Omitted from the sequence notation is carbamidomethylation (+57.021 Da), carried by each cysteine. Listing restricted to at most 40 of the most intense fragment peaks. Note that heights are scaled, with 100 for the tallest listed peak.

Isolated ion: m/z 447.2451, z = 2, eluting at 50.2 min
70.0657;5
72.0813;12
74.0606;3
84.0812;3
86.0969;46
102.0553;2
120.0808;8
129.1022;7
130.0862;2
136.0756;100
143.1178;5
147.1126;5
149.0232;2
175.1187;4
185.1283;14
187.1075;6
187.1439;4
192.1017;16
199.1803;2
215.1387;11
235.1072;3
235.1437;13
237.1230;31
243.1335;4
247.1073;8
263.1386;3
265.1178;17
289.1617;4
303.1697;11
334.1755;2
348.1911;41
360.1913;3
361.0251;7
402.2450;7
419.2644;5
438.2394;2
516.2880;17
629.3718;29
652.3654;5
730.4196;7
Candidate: YTLNLNR (prob. 99%)
PTMs: none
Calculated mass: 892.4767 Da
Error: -1.1 ppm
Matched intensity: 62%
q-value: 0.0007
Precursor neutral mass: 892.476 Da
Assignments: imm(T) (74.06), imm(L/I) (86.10), imm(Y) (136.08), y1 (175.12), internal TL-CO (187.14), internal TL (215.14), a2 (237.12), b2-H2O (247.11), b2 (265.12), y2 (289.16), b3-H2O (360.19), y3 (402.25), p-H2O^2+ (438.24), y4 (516.29), y5 (629.37), y6 (730.42)

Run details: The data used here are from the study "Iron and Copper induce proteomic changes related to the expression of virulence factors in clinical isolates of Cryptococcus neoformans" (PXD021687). Species: Cryptococcus neoformans VNI. Cells were broken by bead beating in lysis buffer and the cytoplasmic extract was cleaned on a concentrator gel. Proteins were reduced, alkylated and digested in-gel with trypsin. Label-free nanoLC-MS/MS was run on an EASY-nLC1000 with a Q Exactive HF. The sample: strain: clinical isolate 2807 (VNI); material: cytoplasmic protein extract of yeast cells; medium: minimal medium. Digested with trypsin. Acquisition instrument: Q Exactive HF.